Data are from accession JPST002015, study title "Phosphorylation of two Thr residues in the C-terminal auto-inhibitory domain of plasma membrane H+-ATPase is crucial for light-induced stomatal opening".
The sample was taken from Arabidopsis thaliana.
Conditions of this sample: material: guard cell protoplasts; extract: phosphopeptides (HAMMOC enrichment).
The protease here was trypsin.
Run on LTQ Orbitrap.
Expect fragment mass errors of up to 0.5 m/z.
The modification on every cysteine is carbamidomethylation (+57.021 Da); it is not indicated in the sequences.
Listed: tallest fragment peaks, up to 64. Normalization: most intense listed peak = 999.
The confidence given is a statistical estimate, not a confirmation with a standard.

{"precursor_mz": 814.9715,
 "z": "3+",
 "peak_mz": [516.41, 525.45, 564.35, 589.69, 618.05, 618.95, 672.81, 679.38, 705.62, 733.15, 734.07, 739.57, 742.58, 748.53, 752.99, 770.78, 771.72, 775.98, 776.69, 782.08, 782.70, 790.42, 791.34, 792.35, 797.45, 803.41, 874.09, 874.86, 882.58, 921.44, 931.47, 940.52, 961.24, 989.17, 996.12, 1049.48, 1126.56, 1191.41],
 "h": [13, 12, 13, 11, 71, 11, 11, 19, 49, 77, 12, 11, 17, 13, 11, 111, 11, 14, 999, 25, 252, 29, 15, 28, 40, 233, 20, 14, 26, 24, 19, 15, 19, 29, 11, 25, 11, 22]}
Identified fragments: y6 (792.35), y7 (921.44), y8 (1049.48), y10^2+ (618.05), y12^2+ (733.15), y13^2+ (790.42), y16^2+ (989.17), y17^3+ (705.62), y15-H3PO4^2+ (882.58), b10-H2O (1191.41), precursor-H3PO4^3+ (782.70)
Proposed sequence: EAEHDDS(+79.97)DTEGKQENNEMER (prob. 0.98)
Calculated mass: 2441.8915 Da; Precursor mass error: +0.5 ppm; Explained intensity: 27%; Bond coverage: 8 of 19; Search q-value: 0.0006; Observed mass: 2441.893 Da; Order taken from the database: E1-E3, D5-S7, T9-E10, G11-K12, N15-R20